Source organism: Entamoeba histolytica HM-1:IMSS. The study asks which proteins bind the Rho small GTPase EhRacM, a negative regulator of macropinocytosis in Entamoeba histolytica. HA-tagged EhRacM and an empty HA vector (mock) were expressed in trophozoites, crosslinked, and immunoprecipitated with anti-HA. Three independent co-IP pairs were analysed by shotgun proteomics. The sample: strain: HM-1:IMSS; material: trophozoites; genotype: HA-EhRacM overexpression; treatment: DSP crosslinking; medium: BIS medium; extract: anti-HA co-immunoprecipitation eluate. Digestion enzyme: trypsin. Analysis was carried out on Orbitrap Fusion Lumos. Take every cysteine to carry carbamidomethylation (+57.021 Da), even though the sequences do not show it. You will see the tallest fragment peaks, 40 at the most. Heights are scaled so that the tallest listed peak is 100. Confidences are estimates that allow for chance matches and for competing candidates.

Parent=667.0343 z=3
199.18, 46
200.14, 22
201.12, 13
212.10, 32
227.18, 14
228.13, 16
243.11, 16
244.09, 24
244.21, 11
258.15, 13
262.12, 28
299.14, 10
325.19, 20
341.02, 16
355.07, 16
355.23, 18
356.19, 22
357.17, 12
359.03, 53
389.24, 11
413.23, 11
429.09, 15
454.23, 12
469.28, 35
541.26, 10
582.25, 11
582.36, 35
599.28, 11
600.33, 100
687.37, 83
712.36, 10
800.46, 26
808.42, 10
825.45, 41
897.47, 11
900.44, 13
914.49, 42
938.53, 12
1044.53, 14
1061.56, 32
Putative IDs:
1. IIQNIQDIFNLSPNIEK: secure, 99%
PTMs: none
Monoisotopic mass: 1998.0786 Da
Mass error: +1.2 ppm
Bonds covered: 11 of 16
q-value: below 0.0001
Species: Entamoeba histolytica
Peak annotations: a2 199.18; NI-CO internal 200.14; LS internal 201.12; PN internal 212.10; b2 227.18; NI internal 228.13; QN internal 243.11; QD internal 244.09; y2-H2O 258.15; FN internal 262.12; SPN internal 299.14; PNI internal 325.19; b3 355.23; IQN internal 356.19; IQD internal 357.17; y3 389.24; PNIE internal 454.23; b4 469.28; b5 582.36; y5 600.33; y6 687.37; y7 800.46; b7-NH3 808.42; b7 825.45; y8-NH3 897.47; y8 914.49; b8 938.53; y9-NH3 1044.53; y9 1061.56